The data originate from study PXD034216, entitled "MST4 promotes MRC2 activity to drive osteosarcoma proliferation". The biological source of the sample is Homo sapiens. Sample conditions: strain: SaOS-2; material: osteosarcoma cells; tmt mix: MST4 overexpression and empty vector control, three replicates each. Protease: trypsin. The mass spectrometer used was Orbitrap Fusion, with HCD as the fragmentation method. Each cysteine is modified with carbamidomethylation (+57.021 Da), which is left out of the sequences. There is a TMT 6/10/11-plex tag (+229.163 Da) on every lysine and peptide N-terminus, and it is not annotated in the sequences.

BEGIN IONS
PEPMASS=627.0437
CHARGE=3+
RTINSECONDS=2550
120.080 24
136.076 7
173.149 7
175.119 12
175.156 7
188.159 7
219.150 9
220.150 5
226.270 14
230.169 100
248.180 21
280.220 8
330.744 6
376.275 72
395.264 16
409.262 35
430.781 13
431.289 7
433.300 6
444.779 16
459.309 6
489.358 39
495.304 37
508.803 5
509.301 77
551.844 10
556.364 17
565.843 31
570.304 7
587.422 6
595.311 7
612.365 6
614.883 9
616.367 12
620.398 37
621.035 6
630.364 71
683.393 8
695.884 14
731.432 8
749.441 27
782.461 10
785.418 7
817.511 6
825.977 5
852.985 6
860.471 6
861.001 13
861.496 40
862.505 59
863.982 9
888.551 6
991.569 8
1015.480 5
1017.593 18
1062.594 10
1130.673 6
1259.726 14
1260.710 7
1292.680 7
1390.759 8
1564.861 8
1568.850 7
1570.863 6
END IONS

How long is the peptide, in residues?
The peptide has 10 residues.

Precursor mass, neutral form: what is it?
It comes to 1878.109 Da, via (m/z − 1.00728) × 3.

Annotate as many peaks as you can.
mz,ion
230.169,cleaved tag
376.275,y1
409.262,b3^2+
444.779,b4^2+
489.358,y2
509.301,b5^2+
565.843,b6^2+
587.422,b1
620.398,y3
621.035,parent-H2O^3+
630.364,b7^2+
695.884,b8^2+
731.432,y4-H2O
749.441,y4
817.511,b3
888.551,b4
991.569,y6
1017.593,b5
1062.594,y7
1130.673,b6
1259.726,b7
1390.759,b8

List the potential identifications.
KTEAELEMLK (0.99)